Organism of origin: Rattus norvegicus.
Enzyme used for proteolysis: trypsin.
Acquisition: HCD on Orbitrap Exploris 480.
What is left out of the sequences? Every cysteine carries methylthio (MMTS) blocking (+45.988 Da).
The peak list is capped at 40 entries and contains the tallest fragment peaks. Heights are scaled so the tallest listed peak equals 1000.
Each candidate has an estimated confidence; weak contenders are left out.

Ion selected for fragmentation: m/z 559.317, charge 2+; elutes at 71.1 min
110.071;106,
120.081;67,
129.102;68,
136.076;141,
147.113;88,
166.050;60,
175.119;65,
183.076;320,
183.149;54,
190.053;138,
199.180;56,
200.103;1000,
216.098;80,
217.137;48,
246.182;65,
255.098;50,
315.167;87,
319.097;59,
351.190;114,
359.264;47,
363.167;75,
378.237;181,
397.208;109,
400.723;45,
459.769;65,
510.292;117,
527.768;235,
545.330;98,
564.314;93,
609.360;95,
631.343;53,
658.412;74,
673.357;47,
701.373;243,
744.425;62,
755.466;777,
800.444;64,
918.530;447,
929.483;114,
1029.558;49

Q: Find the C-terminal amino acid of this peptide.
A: Lysine, written K.

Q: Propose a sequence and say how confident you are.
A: AQYPIADLVK
Probability: 0.99

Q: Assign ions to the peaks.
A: 129.102 (y1-H2O), 136.076 (imm Y), 147.113 (y1), 183.076 (b2-NH3), 200.103 (b2), 246.182 (y2), 359.264 (y3), 363.167 (b3), 378.237 (y7 2+), 397.208 (int. PIAD), 459.769 (y8 2+), 510.292 (int. PIADL), 545.330 (y5), 609.360 (int. PIADLV), 658.412 (y6), 755.466 (y7), 918.530 (y8), 1029.558 (y9-NH3)

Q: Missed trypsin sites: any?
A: No missed sites.